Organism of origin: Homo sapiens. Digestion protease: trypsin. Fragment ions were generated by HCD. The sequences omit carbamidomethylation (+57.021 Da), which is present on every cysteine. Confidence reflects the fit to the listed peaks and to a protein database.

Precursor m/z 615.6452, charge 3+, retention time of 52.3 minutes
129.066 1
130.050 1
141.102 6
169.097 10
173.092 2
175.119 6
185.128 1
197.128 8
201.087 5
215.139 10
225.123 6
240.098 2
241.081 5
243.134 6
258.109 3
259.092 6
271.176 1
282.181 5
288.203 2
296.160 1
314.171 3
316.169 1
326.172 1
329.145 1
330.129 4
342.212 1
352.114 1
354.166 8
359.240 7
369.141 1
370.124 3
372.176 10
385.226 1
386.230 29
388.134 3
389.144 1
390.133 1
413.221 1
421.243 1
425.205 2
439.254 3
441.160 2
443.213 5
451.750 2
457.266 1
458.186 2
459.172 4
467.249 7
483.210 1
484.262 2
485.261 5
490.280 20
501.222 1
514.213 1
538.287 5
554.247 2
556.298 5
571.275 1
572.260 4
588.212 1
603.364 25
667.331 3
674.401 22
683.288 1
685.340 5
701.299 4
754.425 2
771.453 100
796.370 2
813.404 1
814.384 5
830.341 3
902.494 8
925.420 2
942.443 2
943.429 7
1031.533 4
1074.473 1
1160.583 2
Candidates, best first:
- EIEIAEQ(deam)EMPALMALR	98%
PTMs: deamidation on Q7
Elemental formula: C79H133N19O27S2
Theoretical neutral mass: 1843.9060 Da
Bond coverage: 14 of 15
Precursor neutral mass: 1843.914 Da
Stretches of unproven order: E1-I2
Peak labels: internal PA-28 at 141.10 | internal PA at 169.10 | internal AE-28 at 173.09 | y1 at 175.12 | internal IA at 185.13 | internal AE at 201.09 | a2 at 215.14 | b2-18 at 225.12 | internal EQ(deam)-18 at 241.08 | b2 at 243.13 | internal EQ(deam) at 259.09 | y2-17 at 271.18 | internal PAL at 282.18 | y2 at 288.20 | internal EIA-18 at 296.16 | internal EIA at 314.17 | internal ALM at 316.17 | internal AEQ(deam) at 330.13 | y3-17 at 342.21 | b3-18 at 354.17 | y3 at 359.24 | internal EQ(deam)E-18 at 370.12 | b3 at 372.18 | y7^2+ at 386.23 | internal EQ(deam)E at 388.13 | internal Q(deam)EM at 390.13 | internal MPAL at 413.22 | internal EIAE at 443.21 | y8^2+ at 451.75 | a4 at 457.27 | internal AEQ(deam)E at 459.17 | b4-18 at 467.25 | internal PALMA at 484.26 | b4 at 485.26 | y4 at 490.28 | b5-18 at 538.29 | b5 at 556.30 | y5 at 603.36 | b6-18 at 667.33 | y6 at 674.40 | b6 at 685.34 | y7-17 at 754.43 | y7 at 771.45 | b7-18 at 796.37 | b7 at 814.38 | y8 at 902.49 | b8-18 at 925.42 | b8 at 943.43 | y9 at 1031.53 | b9 at 1074.47 | y10 at 1160.58